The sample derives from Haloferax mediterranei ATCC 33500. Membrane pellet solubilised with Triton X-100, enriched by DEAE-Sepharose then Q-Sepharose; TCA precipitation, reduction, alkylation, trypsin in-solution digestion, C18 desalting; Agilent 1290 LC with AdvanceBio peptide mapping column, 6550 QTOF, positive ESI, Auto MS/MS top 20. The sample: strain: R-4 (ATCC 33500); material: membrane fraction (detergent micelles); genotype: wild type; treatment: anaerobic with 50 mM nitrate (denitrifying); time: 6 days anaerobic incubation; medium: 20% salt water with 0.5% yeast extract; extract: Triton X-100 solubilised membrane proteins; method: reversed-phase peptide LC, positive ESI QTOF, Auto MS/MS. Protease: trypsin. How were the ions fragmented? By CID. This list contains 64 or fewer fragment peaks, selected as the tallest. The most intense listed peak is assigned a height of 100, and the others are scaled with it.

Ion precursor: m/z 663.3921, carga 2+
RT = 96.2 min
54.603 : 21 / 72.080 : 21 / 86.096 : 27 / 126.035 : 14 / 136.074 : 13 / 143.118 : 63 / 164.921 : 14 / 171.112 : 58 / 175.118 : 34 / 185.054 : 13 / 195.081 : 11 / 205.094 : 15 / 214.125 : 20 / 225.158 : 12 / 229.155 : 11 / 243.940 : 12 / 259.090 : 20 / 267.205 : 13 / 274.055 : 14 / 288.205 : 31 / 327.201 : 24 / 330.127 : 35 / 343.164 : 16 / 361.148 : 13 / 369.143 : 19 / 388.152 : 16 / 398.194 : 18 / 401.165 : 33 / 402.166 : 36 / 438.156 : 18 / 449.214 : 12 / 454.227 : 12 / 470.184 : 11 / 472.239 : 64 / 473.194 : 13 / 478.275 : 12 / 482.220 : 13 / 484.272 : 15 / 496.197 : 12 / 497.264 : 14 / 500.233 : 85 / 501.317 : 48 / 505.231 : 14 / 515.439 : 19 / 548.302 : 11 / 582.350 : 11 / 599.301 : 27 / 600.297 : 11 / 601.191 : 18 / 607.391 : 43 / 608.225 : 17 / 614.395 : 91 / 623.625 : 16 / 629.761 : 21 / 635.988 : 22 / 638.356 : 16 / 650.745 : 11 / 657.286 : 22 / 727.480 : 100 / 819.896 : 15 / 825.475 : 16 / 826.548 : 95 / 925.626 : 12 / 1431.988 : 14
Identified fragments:
72.080	imm. V
86.096	imm. L/I
143.118	a2
171.112	b2
175.118	y1
288.205	y2
327.201	internal INV
330.127	internal DDV
401.165	b4
472.239	a5
482.220	b5-H2O
500.233	b5
501.317	y4
599.301	b6
614.395	y5
727.480	y6
825.475	b8
826.548	y7
Top hit: GLDDVVIINVLR
Reliability: near certain, 99%
Close rivals: none close
Elemental formula: C59H104N16O18
Mass error: -1.4 ppm
Explained intensity: 54%
Protein: Uracil phosphoribosyltransferase (upp, I3R8S6)
Residues: 75-86
Stretches of unproven order: G1-L2, N9-V10